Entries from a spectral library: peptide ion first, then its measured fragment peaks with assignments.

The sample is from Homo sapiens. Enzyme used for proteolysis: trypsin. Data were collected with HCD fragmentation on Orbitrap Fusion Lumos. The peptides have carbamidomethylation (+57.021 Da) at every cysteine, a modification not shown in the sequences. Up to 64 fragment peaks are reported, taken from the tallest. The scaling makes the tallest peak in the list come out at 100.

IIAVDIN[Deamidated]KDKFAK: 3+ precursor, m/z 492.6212
BEGIN PEAKS
129.102 13.37% [y1-H2O]
130.086 4.67% [y1-NH3]
136.076 12.40%
143.082 5.16%
143.118 21.52% [AV-CO internal]
147.113 11.71% [y1]
171.076 10.13%
171.113 9.75% [AV internal]
173.128 10.64%
175.087 4.22%
175.119 11.12%
178.224 4.50%
185.128 6.02% [IA internal]
199.181 81.79% [a2]
201.123 12.20% [y2-NH3]
218.150 5.06% [y2]
227.175 24.37% [b2]
233.165 4.61%
249.145 22.97%
268.129 4.99%
286.140 24.89% [AVD internal]
298.213 5.02% [b3]
322.187 7.25%
329.194 8.28%
334.180 57.03%
365.219 4.35% [y3]
371.230 5.05%
392.211 6.43%
396.188 5.81%
399.224 7.89% [IAVD internal]
407.698 8.45%
426.235 7.68% [y7(2+)]
450.687 5.92%
465.246 7.29%
475.228 5.44%
482.777 21.00% [y8(2+)]
484.301 10.69%
497.283 19.98%
540.290 19.13% [y9(2+)]
554.305 19.13%
570.300 5.02%
585.336 6.40%
589.825 13.34% [y10(2+)]
590.327 14.44% [y5-H2O]
608.294 5.72%
608.340 6.95% [y5]
616.337 12.76% [y11-H2O(2+)]
625.343 100.00% [y11(2+)]
629.325 6.52%
667.352 53.76%
671.281 4.41%
681.885 31.74% [y12(2+)]
683.267 6.27%
698.326 33.74%
736.435 8.12% [y6]
757.381 12.45%
783.414 9.72%
784.366 4.83%
811.408 23.89%
851.462 40.16% [y7]
870.463 4.23%
964.545 9.92% [y8]
1079.572 20.24% [y9]
1103.572 4.17%
END PEAKS
Match probability: 99%

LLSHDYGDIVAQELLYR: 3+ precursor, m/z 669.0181
BEGIN PEAKS
175.119 17.20% [y1]
199.180 5.94% [a2]
200.103 10.10% [AQ internal]
200.139 6.47%
203.092 10.87%
215.139 5.66%
228.134 7.73%
242.150 5.94%
327.202 6.97%
329.146 6.10% [AQE internal]
338.182 23.01% [y2]
342.165 6.03%
373.208 7.43%
390.111 5.48%
402.224 8.58% [y6-H2O(2+)]
408.123 7.23%
408.723 10.44%
446.272 11.05%
451.206 10.41% [b8(2+)]
451.266 27.29% [b4]
469.277 38.99%
470.261 93.21%
491.159 46.95%
493.751 8.73%
507.748 8.47% [b9(2+)]
509.170 27.59%
519.278 16.33% [ELLY internal]
557.283 6.30% [b10(2+)]
564.350 36.50% [y4]
566.294 6.14% [b5]
570.310 6.10%
574.330 11.49%
582.359 7.57%
583.345 27.17%
619.279 8.19%
638.228 51.56%
655.394 5.51%
656.238 20.10%
675.236 6.00%
681.428 8.72%
682.413 24.62%
687.413 6.69%
693.392 55.37% [y5]
721.853 5.44%
729.357 7.15% [b6]
755.307 18.02%
788.317 5.64%
804.425 13.53% [y6-NH3]
816.440 15.31%
821.451 60.25% [y6]
829.482 24.52%
875.463 10.57% [y7-NH3]
883.392 6.21% [b8-H2O]
883.522 5.44%
892.487 99.41% [y7]
901.404 99.22% [b8]
929.538 5.55%
930.532 9.89%
986.494 9.05% [a9]
991.555 18.52% [y8]
1000.475 5.49%
1014.487 100.00% [b9]
1113.556 30.20% [b10]
1184.594 12.05% [b11]
END PEAKS
Match probability: 99%